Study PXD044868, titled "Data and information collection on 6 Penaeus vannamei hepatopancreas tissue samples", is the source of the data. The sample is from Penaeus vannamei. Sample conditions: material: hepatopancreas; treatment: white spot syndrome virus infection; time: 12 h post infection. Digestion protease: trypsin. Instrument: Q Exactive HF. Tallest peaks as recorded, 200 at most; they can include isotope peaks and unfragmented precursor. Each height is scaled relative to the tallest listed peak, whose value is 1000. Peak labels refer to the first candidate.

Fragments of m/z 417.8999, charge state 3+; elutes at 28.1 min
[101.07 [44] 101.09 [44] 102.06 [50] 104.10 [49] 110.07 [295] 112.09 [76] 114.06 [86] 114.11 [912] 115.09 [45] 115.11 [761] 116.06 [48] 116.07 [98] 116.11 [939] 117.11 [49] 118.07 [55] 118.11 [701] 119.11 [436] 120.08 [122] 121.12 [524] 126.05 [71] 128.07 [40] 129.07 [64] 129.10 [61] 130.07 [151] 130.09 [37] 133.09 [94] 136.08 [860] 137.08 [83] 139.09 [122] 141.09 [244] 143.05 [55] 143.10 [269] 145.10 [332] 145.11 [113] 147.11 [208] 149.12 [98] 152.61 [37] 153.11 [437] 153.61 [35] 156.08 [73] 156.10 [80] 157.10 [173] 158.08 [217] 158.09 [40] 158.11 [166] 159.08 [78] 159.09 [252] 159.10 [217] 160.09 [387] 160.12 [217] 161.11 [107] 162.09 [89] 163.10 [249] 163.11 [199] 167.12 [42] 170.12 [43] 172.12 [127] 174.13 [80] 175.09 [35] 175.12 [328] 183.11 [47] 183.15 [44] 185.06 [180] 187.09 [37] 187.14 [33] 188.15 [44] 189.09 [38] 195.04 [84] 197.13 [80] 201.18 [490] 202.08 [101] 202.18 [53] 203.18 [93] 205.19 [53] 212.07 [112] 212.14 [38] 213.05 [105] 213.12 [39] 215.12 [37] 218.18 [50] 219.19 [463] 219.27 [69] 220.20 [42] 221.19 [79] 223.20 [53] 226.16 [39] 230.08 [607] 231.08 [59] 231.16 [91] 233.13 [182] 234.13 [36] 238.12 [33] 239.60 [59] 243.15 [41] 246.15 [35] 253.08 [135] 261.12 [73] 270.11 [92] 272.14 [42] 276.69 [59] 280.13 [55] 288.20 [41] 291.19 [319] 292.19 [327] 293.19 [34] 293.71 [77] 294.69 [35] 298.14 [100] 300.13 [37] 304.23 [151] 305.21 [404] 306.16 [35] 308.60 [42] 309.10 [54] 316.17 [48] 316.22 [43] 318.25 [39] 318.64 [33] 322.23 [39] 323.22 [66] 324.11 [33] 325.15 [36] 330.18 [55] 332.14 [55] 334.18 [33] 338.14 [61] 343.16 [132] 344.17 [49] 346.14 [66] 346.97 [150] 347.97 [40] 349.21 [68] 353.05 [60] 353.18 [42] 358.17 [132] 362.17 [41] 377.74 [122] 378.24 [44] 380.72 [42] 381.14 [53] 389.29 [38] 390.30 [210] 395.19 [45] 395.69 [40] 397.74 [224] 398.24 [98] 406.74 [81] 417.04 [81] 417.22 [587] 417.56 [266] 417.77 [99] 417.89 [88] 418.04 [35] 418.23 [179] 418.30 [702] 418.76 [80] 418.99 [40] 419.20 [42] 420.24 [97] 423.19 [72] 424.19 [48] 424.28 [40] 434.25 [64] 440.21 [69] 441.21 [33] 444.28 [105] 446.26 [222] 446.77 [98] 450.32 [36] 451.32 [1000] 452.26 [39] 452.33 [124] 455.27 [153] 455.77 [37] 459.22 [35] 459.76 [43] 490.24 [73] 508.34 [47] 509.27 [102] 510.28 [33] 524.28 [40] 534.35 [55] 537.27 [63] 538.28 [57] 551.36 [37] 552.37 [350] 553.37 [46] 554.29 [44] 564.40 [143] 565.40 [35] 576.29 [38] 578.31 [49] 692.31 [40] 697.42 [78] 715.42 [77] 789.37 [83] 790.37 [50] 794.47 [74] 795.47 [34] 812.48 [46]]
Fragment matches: 451.32 [y1], 226.16 [y1^2], 552.37 [y2], 276.69 [y2^2], 715.42 [y3], 812.48 [y4], 406.74 [y4^2], 455.27 [y5^2], 230.08 [b2], 343.16 [b3], 440.21 [b4], 537.27 [b5], 534.35 [y2-H2O], 697.42 [y3-H2O], 349.21 [y3-H2O^2], 794.47 [y4-H2O], 397.74 [y4-H2O^2], 446.26 [y5-H2O^2], 212.07 [b2-H2O], 213.05 [b2-NH3], 325.15 [b3-H2O], 423.19 [b4-NH3], 202.08 [a2], 509.27 [a5], 358.17 [int. PPY], 362.17 [int. PYT], 459.22 [int. PPYT], 136.08 [Imm-Y], 114.11 [reporter ion], 115.11 [reporter ion], 116.11 [reporter ion], 117.11 [reporter ion], 118.11 [reporter ion], 119.11 [reporter ion], 121.12 [reporter ion], 137.08 [Imm-Y+i], 231.08 [b2+i], 398.24 [y4-H2O^2+i], 441.21 [b4+i], 446.77 [y5-H2O^2+i], 455.77 [y5^2+i], 510.28 [a5+i], 553.37 [y2+i], 795.47 [y4-H2O+i]
Leading candidate: DNLPPYTK(itraq8) 99%
Modified residues: an iTRAQ 8-plex tag on K8
Calculated mass: 1250.6814 Da
Precursor mass error: -2.8 ppm
Intensity explained: 37%
Order taken from the database: D1-N2